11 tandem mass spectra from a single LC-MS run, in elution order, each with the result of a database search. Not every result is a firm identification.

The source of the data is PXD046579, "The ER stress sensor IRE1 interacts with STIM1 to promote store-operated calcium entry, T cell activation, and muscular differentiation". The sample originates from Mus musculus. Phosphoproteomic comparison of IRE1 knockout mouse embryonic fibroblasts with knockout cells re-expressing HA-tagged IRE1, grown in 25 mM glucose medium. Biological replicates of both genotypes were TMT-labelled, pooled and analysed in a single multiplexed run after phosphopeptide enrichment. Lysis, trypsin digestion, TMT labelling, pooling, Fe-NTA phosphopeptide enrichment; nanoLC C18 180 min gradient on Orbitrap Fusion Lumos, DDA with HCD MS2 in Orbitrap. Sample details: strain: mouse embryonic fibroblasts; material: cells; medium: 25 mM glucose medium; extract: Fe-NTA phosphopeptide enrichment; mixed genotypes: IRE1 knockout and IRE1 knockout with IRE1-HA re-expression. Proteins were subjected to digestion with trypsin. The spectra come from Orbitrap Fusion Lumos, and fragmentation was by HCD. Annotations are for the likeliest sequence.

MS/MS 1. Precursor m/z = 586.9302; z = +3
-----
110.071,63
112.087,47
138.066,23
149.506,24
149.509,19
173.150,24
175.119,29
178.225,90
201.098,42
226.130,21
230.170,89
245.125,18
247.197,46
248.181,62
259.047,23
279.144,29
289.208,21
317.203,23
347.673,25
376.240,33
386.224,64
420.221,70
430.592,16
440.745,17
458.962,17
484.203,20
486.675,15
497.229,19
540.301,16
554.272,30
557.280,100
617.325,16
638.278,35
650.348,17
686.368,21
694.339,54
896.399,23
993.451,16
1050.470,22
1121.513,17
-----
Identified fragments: immonium H = 110.071; immonium R-NH3 = 112.087; y1 = 175.119; tag ion = 230.170; y2-NH3 = 245.125; y5++ = 279.144; a1 = 289.208; b1 = 317.203; y6++ = 347.673; b2-H3PO4 = 386.224; y4 = 420.221; b2 = 484.203; y9++ = 497.229; b4-H3PO4 = 540.301; prec-H3PO4+++ = 554.272; y5 = 557.280; b4 = 638.278; y6 = 694.339; y8 = 896.399; y9 = 993.451; y10 = 1050.470; y11 = 1121.513
Candidate: (+229.16)-SS(+79.97)PGAGPSDHHSASR (prob. 0.99)
Mods: a TMT 6/10/11-plex tag on the N-terminus and phosphorylation on S2; Calculated mass: 1757.7685 Da; Matched intensity: 61%; Cleavages seen: 10 of 14; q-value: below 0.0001; Taxon: Mus musculus; Order taken from the database: P3-G4, S8-D9, S12-S14

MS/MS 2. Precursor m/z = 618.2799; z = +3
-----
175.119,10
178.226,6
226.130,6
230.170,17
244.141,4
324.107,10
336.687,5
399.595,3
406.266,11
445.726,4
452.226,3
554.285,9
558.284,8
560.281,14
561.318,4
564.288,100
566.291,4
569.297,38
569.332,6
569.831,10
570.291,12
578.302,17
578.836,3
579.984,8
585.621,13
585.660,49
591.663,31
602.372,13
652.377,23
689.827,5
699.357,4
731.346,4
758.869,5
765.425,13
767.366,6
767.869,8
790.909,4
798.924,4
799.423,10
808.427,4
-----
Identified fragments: y1 = 175.119; tag ion = 230.170; y8++ = 445.726; y5 = 560.281; prec-H3PO4+++ = 585.621; y14-H3PO4++ = 689.827; y6-NH3 = 699.357
Candidate: (+229.16)-M(+15.99)FGGS(+79.97)GTSSRPSSNR (prob. 0.50) / (+229.16)-M(+15.99)FGGSGT(+79.97)SSRPSSNR (prob. 0.25) / (+229.16)-M(+15.99)FGGSGTSS(+79.97)RPSSNR (prob. 0.10) / (+229.16)-M(+15.99)FGGSGTS(+79.97)SRPSSNR (prob. 0.05)
Taxon: Mus musculus

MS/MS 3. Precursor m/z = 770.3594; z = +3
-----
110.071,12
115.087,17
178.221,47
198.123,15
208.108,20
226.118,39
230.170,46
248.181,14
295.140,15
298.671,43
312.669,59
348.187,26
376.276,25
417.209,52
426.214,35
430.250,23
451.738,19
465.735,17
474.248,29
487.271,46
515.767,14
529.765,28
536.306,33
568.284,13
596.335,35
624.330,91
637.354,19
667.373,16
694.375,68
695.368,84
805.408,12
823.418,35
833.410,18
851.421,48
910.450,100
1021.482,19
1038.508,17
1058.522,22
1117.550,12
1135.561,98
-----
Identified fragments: immonium H = 110.071; int(PQ-CO) = 198.123; int(PQ) = 226.118; tag ion = 230.170; b4++ = 312.669; b5++ = 348.187; y1 = 376.276; b7-H3PO4++ = 426.214; b2 = 430.250; b3 = 487.271; y2 = 536.306; y8++ = 568.284; a4 = 596.335; b4 = 624.330; y3 = 637.354; a5 = 667.373; y4 = 694.375; b5 = 695.368; y5-H2O = 805.408; y5 = 823.418; b7-H3PO4 = 851.421; y6 = 910.450; y7-NH3 = 1021.482; y7 = 1038.508; y8-H2O = 1117.550; y8 = 1135.561
Candidate: (+229.16)-AEGHASS(+79.97)PQPQSEGTC(+57.02)K(+229.16) (prob. 0.85) / (+229.16)-AEGHAS(+79.97)SPQPQSEGTC(+57.02)K(+229.16) (prob. 0.15)
Mods: a TMT 6/10/11-plex tag on the N-terminus, phosphorylation on S7, carbamidomethylation on C16 and a TMT 6/10/11-plex tag on K17; Calculated mass: 2308.0561 Da; Matched intensity: 74%; Cleavages seen: 12 of 16; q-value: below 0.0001; Taxon: Mus musculus; Order taken from the database: A1-E2, S6-Q9

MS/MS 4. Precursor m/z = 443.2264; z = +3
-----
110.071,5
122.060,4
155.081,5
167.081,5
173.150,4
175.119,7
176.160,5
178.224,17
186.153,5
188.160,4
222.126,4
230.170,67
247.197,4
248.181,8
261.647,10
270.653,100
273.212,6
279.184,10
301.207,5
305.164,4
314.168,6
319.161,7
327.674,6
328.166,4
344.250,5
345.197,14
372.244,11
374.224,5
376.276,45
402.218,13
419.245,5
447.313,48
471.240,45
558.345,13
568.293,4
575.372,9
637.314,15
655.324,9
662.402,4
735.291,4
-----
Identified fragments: tag ion = 230.170; b1 = 345.197; a2 = 374.224; y1 = 376.276; b2 = 402.218; y2 = 447.313; b3-H3PO4 = 471.240; y3-NH3 = 558.345; b4-H3PO4 = 568.293; y3 = 575.372; b5-H3PO4 = 655.324; y4 = 662.402; b5-H2O = 735.291
Candidate: (+229.16)-DGS(+79.97)PSQAK(+229.16) (prob. 0.99)
Mods: a TMT 6/10/11-plex tag on the N-terminus, phosphorylation on S3 and a TMT 6/10/11-plex tag on K8; Calculated mass: 1326.6586 Da; Matched intensity: 51%; Cleavages seen: 6 of 7; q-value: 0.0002; Taxon: Mus musculus; Order taken from the database: S3-P4

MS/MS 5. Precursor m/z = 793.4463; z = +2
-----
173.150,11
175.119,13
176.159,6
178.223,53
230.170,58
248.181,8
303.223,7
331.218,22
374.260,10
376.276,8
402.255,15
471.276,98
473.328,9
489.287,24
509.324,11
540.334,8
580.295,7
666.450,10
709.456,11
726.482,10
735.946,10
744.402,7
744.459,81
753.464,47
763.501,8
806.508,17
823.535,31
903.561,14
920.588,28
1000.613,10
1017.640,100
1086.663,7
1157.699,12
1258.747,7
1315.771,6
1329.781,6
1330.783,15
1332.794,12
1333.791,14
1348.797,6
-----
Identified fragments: y1 = 175.119; tag ion = 230.170; a1 = 303.223; b1 = 331.218; a2 = 374.260; b2 = 402.255; b3-H3PO4 = 471.276; y7++ = 509.324; y4-NH3 = 709.456; y4 = 726.482; prec-H3PO4++ = 744.459; y5-NH3 = 806.508; y5 = 823.535; y6-NH3 = 903.561; y6 = 920.588; y7-NH3 = 1000.613; y7 = 1017.640; y8-H3PO4 = 1086.663; y9-H3PO4 = 1157.699
Candidate: (+229.16)-TAS(+79.97)PPPPPK(+229.16)R (prob. 0.99)
Mods: a TMT 6/10/11-plex tag on the N-terminus, phosphorylation on S3 and a TMT 6/10/11-plex tag on K9; Calculated mass: 1584.8795 Da; Matched intensity: 66%; Cleavages seen: 7 of 9; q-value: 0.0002; Taxon: Mus musculus; Order taken from the database: P7-K9

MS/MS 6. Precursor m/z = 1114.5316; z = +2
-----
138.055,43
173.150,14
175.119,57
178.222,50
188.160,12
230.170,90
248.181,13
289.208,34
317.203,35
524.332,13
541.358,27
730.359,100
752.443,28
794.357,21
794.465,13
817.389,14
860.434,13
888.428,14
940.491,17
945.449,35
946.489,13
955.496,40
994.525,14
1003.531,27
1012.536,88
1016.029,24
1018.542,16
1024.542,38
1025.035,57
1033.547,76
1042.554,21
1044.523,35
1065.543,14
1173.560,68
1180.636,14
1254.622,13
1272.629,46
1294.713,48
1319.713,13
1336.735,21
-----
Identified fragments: y1 = 175.119; tag ion = 230.170; a1 = 289.208; b1 = 317.203; y4-NH3 = 524.332; y4 = 541.358; b6-CH4SO = 730.359; b6 = 794.357; y7-H3PO4 = 794.465; b7-CH4SO = 817.389; b8-CH4SO = 888.428; b9-CH4SO = 945.449; b10-CH4SO = 1044.523; prec-H3PO4++ = 1065.543; b11-CH4SO = 1173.560; b12-CH4SO = 1272.629; y13-H3PO4 = 1336.735
Candidate: (+229.16)-SM(+15.99)GTGDSAGVEVPSS(+79.97)PLRR (prob. 0.75) / (+229.16)-SM(+15.99)GTGDSAGVEVPS(+79.97)SPLRR (prob. 0.10) / anything else (prob. 0.15)
Taxon: Mus musculus

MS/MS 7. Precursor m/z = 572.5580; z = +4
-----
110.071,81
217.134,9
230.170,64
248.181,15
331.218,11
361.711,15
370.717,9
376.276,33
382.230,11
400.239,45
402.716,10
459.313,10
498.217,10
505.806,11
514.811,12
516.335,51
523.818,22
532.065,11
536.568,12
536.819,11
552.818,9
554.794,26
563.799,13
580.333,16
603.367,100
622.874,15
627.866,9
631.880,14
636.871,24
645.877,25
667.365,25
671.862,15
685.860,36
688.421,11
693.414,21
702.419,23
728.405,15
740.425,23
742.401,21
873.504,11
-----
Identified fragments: immonium H = 110.071; tag ion = 230.170; b1 = 331.218; y5-CH4SO++ = 370.717; y1 = 376.276; b2-H3PO4 = 400.239; y5++ = 402.716; y2-CH4SO = 459.313; b2 = 498.217; b6-H3PO4++ = 514.811; y3-CH4SO = 516.335; b6-H2O++ = 554.794; b6++ = 563.799; y3 = 580.333; y4-CH4SO = 603.367; b8-H3PO4++ = 636.871; y4 = 667.365; b8++ = 685.860; b9-H3PO4++ = 693.414; y5-CH4SO = 740.425; b9++ = 742.401; int(PSK(+229.16)SPF) = 873.504
Candidate: (+229.16)-TS(+79.97)PSK(+229.16)SPFLHSGM(+15.99)K(+229.16) (prob. 0.95)
Mods: a TMT 6/10/11-plex tag on the N-terminus, phosphorylation on S2, a TMT 6/10/11-plex tag on K5, oxidation on M13 and a TMT 6/10/11-plex tag on K14; Calculated mass: 2286.2052 Da; Matched intensity: 72%; Cleavages seen: 8 of 13; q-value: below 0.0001; Taxon: Mus musculus; Order taken from the database: P3-S6, P7-F8, G12-M13

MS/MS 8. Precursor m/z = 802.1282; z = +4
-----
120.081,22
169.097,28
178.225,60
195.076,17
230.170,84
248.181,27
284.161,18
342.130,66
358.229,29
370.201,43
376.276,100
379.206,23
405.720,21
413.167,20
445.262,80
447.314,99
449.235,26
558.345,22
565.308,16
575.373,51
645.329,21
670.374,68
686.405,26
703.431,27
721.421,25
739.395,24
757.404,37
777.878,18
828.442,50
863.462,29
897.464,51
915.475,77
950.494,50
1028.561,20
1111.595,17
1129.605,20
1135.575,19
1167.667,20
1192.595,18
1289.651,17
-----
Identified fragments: immonium F = 120.081; tag ion = 230.170; b1 = 358.229; y1 = 376.276; b2 = 445.262; y2 = 447.314; y3-NH3 = 558.345; y3 = 575.373; y10++ = 645.329; b4 = 670.374; y4-NH3 = 686.405; y4 = 703.431; b5-H2O = 739.395; b5 = 757.404; b6 = 828.442; y5 = 863.462; b7-H2O = 897.464; b7 = 915.475; y6 = 950.494; b8 = 1028.561; b9-H2O = 1111.595; b9 = 1129.605; y8 = 1135.575; y9 = 1192.595; y10 = 1289.651
Candidate: (+229.16)-QSPQSASLTFGEGTES(+79.97)PGGQSC(+57.02)QQAK(+229.16) (prob. 0.85) / (+229.16)-QSPQSASLTFGEGT(+79.97)ESPGGQSC(+57.02)QQAK(+229.16) (prob. 0.10)
Mods: a TMT 6/10/11-plex tag on the N-terminus, phosphorylation on S16, carbamidomethylation on C22 and a TMT 6/10/11-plex tag on K26; Calculated mass: 3204.4800 Da; Matched intensity: 71%; Cleavages seen: 17 of 25; Taxon: Mus musculus; Order taken from the database: P3-Q4, F10-S16, G19-Q20

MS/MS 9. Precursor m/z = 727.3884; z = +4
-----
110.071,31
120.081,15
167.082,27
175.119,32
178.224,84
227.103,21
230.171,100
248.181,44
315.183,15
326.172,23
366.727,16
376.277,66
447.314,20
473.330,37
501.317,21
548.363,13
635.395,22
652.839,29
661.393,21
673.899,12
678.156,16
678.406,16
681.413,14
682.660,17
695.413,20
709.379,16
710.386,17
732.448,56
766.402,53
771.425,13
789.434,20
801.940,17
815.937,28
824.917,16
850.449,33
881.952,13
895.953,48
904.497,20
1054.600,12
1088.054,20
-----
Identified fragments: tag ion = 230.171; y5++ = 366.727; y1 = 376.277; y2 = 447.314; y3 = 548.363; y4 = 635.395; b11++ = 652.839; b12++ = 709.379; y5 = 732.448; b13++ = 766.402; y13++ = 801.940; b14++ = 815.937; y14-H2O++ = 850.449; b15++ = 895.953; y7 = 904.497; b19++ = 1088.054
Candidate: (+229.16)-TTGEGTSLRGDINVC(+57.02)IVGDPSTAK(+229.16) (prob. 0.90)
Mods: a TMT 6/10/11-plex tag on the N-terminus, carbamidomethylation on C15 and a TMT 6/10/11-plex tag on K24; Calculated mass: 2905.5221 Da; Matched intensity: 50%; Cleavages seen: 11 of 23; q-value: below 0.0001; Taxon: Mus musculus; Order taken from the database: T1-D11, I16-V17, G18-D19

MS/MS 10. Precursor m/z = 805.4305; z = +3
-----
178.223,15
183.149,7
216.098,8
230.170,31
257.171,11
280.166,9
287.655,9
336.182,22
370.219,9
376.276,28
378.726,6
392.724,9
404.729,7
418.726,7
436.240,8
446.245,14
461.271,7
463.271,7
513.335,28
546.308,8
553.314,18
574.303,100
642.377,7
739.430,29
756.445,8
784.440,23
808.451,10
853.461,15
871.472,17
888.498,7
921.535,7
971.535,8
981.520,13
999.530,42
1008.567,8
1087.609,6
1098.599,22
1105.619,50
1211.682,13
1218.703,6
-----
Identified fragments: int(SQ) = 216.098; tag ion = 230.170; y2++ = 257.171; y4++ = 370.219; y1 = 376.276; y5-H3PO4++ = 404.729; b2 = 446.245; y6-H3PO4++ = 461.271; y2 = 513.335; a3 = 546.308; y8-H3PO4++ = 553.314; b3 = 574.303; y3 = 642.377; y4 = 739.430; a5 = 756.445; b5 = 784.440; y5-H3PO4 = 808.451; b6-H2O = 853.461; b6 = 871.472; y6-H3PO4 = 921.535; a7 = 971.535; b7-H2O = 981.520; b7 = 999.530; y7-H3PO4 = 1008.567; b8 = 1098.599; y8-H3PO4 = 1105.619; b9 = 1211.682; y9-H3PO4 = 1218.703
Candidate: (+229.16)-SEQPLSQVLPSLS(+79.97)PEHK(+229.16) (prob. 0.99)
Mods: a TMT 6/10/11-plex tag on the N-terminus, phosphorylation on S13 and a TMT 6/10/11-plex tag on K17; Calculated mass: 2413.2660 Da; Matched intensity: 83%; Cleavages seen: 11 of 16; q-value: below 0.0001; Taxon: Mus musculus; Order taken from the database: S1-E2, P4-L5, P10-S13

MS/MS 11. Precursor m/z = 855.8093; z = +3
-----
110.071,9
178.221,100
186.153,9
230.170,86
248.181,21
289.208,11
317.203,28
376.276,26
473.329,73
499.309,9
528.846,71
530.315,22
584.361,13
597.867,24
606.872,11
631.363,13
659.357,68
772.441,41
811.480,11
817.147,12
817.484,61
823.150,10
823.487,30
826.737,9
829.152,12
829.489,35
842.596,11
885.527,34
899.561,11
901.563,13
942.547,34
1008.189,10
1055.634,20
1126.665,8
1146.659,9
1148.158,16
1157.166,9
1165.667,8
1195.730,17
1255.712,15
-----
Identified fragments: tag ion = 230.170; a1 = 289.208; b1 = 317.203; y1 = 376.276; y2 = 473.329; y5++ = 528.846; b3 = 530.315; y3-H2O = 584.361; y7-H3PO4++ = 606.872; a4 = 631.363; b4 = 659.357; b5 = 772.441; prec-H3PO4+++ = 823.150; b6 = 885.527; b7 = 942.547; b8 = 1055.634; b9 = 1126.665; b10 = 1255.712
Candidate: (+229.16)-SVNEILGLAESS(+79.97)PK(+229.16)EPK(+229.16) (prob. 0.85) / (+229.16)-SVNEILGLAES(+79.97)SPK(+229.16)EPK(+229.16) (prob. 0.15)
Mods: a TMT 6/10/11-plex tag on the N-terminus, phosphorylation on S12, a TMT 6/10/11-plex tag on K14 and a TMT 6/10/11-plex tag on K17; Calculated mass: 2564.4071 Da; Matched intensity: 57%; Cleavages seen: 12 of 16; Taxon: Mus musculus; Order taken from the database: V2-N3, S11-S12, P13-E15